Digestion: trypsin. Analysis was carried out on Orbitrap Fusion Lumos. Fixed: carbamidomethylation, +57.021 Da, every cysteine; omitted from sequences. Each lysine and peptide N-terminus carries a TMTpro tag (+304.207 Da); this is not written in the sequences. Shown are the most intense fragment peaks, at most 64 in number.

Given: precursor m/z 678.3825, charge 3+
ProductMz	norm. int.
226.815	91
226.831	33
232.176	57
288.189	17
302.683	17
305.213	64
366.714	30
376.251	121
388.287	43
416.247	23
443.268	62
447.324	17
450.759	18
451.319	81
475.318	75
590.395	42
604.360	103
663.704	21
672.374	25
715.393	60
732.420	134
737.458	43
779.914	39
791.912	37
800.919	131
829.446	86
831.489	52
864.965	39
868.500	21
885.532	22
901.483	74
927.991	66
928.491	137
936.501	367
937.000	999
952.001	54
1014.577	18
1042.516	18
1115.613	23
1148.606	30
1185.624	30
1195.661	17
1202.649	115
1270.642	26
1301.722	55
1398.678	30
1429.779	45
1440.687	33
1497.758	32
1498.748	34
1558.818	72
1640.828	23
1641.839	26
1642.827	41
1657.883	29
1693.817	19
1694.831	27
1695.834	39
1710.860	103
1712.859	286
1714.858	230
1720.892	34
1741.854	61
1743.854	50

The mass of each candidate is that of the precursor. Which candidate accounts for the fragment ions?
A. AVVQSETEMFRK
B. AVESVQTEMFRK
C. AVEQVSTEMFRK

Choice C, AVEQVSTEMFRK.

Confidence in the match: confident
What each peak is:
* 305.213 = cleaved tag
* 376.251 = b1
* 443.268 = y4^2+
* 447.324 = a2
* 451.319 = y1
* 475.318 = b2
* 590.395 = y2-NH3
* 604.360 = b3
* 672.374 = prec-H2O^3+
* 715.393 = y9^2+
* 732.420 = b4
* 737.458 = y3-NH3
* 779.914 = y10^2+
* 791.912 = b11^2+
* 829.446 = y11^2+
* 831.489 = b5
* 868.500 = y4-NH3
* 885.532 = y4
* 1014.577 = y5
* 1115.613 = y6
* 1148.606 = b8
* 1185.624 = y7-NH3
* 1202.649 = y7
* 1301.722 = y8
* 1429.779 = y9
* 1558.818 = y10
* 1657.883 = y11